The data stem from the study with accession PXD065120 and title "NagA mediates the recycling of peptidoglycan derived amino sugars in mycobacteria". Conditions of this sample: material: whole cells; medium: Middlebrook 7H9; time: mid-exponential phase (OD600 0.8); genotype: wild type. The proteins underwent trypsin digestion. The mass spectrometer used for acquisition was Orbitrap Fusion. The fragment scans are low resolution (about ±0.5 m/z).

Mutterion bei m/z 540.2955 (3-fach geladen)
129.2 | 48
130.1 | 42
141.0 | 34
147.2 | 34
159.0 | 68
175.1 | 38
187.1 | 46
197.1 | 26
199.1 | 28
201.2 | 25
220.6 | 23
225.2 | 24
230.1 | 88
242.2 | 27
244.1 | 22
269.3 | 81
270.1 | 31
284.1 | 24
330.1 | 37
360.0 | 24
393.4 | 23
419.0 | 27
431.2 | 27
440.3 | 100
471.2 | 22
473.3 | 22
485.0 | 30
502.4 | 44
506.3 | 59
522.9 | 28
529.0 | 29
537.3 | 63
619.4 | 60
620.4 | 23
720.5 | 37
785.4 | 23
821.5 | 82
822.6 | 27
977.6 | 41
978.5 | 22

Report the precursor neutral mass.
Using (m/z − 1.00728) × 3, the mass is 1617.865 Da.

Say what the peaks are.
- y1 +K, 147.2
- y4 +DMI, 506.3
- y5 +L, 619.4
- y6 +T, 720.5
- y7 +T, 821.5
- y9 +GV, 977.6
- b2 +GE, 187.1
- y1-H2O, 129.2
- y2-H2O, 242.2
- a2, 159.0
- y5 iso1, 620.4
- y7 iso1, 822.6
- y9 iso1, 978.5

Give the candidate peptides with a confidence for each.
- GETQILGVTTLDMIK (confidence 0.99)